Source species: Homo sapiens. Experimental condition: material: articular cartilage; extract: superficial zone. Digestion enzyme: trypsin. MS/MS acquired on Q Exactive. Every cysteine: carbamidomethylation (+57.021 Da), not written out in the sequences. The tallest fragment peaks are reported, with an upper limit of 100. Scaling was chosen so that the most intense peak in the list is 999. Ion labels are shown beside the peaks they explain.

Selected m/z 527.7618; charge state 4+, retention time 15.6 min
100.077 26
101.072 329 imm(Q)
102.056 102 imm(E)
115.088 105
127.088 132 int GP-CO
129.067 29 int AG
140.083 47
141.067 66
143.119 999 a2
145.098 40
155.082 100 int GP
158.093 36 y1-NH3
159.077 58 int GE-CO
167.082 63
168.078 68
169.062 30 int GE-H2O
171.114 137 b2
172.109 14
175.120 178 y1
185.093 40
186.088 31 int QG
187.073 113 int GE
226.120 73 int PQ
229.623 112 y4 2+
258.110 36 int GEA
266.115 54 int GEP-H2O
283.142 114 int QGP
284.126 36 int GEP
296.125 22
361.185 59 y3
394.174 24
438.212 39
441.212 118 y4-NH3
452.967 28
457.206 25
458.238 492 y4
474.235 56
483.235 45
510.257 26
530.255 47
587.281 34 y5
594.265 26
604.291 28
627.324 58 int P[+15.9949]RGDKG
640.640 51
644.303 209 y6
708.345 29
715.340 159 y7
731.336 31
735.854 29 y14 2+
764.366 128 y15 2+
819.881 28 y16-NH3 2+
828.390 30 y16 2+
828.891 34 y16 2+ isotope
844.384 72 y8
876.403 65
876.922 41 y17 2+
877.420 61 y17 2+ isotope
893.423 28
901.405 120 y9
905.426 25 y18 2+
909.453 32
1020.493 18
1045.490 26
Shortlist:
1) GIQGPQGP[+15.9949]RGDKGEAGEPGER 65%
Observed mass: 2107.018 Da